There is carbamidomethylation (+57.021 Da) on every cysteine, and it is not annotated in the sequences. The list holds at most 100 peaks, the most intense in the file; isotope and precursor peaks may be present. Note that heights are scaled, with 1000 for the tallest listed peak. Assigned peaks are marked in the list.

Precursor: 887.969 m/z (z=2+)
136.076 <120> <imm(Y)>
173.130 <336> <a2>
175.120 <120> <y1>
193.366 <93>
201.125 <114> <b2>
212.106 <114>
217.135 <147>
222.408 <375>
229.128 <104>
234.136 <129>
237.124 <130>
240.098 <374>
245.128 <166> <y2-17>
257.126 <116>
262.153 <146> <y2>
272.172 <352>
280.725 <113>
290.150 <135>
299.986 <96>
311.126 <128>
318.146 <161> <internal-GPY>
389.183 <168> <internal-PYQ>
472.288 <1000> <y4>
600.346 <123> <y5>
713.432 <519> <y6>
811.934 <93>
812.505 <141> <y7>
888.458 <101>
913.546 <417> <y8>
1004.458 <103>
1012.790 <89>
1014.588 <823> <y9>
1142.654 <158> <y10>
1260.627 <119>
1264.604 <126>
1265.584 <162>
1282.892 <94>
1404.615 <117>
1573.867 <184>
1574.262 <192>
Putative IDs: {"SLDGPYQTTVLQPISR": 0.99}
Formula: C78H127N21O26
Theoretical neutral mass: 1773.9261 Da
Share of listed intensity explained: 54%
Bond coverage: 10 of 15
From protein: BAR domain-containing protein (BJF96_g9709, A0A2J8DGB0)
Location: 105-120
Organism: Verticillium dahliae
Order taken from the database: S1-L2, D3-Y6, P13-I14

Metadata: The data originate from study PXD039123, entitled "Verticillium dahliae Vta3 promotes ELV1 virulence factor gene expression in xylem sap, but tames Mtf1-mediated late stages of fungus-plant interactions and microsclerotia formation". Organism: Verticillium dahliae JR2. Conditions of this sample: strain: JR2; material: mycelium; medium: potato dextrose medium; time: 5 days growth; extract: GFP-Trap pull-down eluate. The digestion used trypsin. Spectrometer: Q Exactive HF. Note that fragments of known charge are reported as if singly charged.